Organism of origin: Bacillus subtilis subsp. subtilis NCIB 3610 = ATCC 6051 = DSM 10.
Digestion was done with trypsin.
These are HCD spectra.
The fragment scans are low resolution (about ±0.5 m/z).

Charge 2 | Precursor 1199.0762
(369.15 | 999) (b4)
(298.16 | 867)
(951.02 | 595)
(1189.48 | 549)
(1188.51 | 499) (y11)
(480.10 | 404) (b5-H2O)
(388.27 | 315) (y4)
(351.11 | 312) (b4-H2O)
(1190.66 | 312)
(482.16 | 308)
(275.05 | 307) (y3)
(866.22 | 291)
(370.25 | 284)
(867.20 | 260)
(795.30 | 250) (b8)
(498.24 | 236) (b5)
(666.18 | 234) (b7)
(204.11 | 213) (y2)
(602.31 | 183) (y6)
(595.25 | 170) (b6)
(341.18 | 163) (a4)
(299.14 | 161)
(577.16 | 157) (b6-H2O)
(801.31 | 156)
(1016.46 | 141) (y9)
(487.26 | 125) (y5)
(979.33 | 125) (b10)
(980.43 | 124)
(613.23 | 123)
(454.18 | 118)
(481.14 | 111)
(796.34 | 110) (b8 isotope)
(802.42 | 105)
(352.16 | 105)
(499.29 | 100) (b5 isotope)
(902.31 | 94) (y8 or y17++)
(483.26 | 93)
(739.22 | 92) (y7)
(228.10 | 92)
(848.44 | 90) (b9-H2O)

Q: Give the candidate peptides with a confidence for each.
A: (pyro)-QLGSEPAEAIMVGDNYHDVLAGK
Estimated probability: 0.99